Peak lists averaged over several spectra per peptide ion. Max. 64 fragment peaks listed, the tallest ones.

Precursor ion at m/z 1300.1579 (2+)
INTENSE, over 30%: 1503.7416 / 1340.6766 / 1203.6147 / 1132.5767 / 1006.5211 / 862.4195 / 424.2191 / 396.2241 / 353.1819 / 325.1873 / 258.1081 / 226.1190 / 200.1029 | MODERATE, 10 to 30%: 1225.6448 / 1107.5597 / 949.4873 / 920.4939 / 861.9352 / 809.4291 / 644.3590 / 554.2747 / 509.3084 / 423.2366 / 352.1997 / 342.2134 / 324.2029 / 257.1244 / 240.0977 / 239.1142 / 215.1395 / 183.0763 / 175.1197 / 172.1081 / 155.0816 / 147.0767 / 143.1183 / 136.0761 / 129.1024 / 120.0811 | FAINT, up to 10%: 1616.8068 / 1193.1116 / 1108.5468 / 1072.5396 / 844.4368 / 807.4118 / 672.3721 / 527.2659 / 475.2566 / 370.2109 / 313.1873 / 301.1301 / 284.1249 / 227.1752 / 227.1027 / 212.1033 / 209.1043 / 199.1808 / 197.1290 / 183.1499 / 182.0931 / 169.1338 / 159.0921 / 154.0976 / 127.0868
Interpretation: QAGIAM(ox)PQVAIYHAPDINAFATGAR [secure]
PTMs: oxidation on M6
Formula: C115H179N33O34S
Calculated mass: 2598.3013 Da
Share of listed intensity explained: 70%
Bond coverage: 14 of 24
From protein: Protease HtpX (htpX, P23894)
Protein positions: 88-112
Residues the ladder does not order: Q1-A2, A5-M6, P7-V9, P15-D16, N18-F20, A21-A24
Assignments:
- immonium F, 120.08
- immonium Y, 136.08
- a2+, 172.11
- y1+, 175.12
- b2-H2O+, 182.09
- b2-NH3+, 183.08
- b2+, 200.10
- internal HA, 209.10
- internal PQ, 226.12
- b3-H2O+, 239.11
- b3-NH3+, 240.10
- b3+, 257.12
- internal APD, 284.12
- internal YH, 301.13
- internal AGIA, 313.19
- internal PQV, 325.19
- a4+, 342.21
- b4-H2O+, 352.20
- b4-NH3+, 353.18
- b4+, 370.21
- internal PQVA, 396.22
- b5-H2O+, 423.24
- b5-NH3+, 424.22
- y5+, 475.26
- internal PQVAI, 509.31
- internal PQVAIY, 672.37
- y8+, 807.41
- y16++, 844.44
- y9+, 920.49
- y18-NH3++, 949.49
- y19++, 1006.52
- y11+, 1132.58
- y12+, 1203.61
- y13+, 1340.68
- y14+, 1503.74
- y15+, 1616.81

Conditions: The sample is from Escherichia coli. Which fragmentation method? HCD.